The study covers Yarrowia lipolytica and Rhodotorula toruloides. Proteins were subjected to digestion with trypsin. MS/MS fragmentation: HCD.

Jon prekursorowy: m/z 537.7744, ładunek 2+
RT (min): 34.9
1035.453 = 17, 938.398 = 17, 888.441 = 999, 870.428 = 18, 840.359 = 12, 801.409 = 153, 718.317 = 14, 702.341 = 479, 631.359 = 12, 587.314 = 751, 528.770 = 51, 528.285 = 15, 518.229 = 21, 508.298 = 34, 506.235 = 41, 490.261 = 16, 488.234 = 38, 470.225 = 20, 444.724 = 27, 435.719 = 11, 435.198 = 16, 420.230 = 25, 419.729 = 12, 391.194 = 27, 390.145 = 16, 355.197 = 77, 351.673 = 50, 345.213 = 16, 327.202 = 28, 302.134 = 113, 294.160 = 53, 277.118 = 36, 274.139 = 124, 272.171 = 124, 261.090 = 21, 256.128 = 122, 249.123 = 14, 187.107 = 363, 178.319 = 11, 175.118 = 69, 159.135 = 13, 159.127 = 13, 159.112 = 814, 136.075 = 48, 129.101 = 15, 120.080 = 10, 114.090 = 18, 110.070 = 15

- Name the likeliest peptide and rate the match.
  SVSVDPVTDR [0.99]

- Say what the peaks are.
  y1 (175.118), y3 (391.194), y4 (490.261), y5 (587.314), y5++ (294.160), y6 (702.341), y6++ (351.673), y7 (801.409), y8 (888.441), y8++ (444.724), b2 (187.107), b3 (274.139), b5 (488.234), y8-H2O (870.428), y8-H2O++ (435.719), b3-H2O (256.128), b4-H2O (355.197), b5-H2O (470.225), a2 (159.112), prec-H2O++ (528.770), internal SVD (302.134)

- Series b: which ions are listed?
  b2, b3 and b5.

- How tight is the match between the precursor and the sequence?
  The calculated m/z is 537.7749, so the error is -1.0 ppm.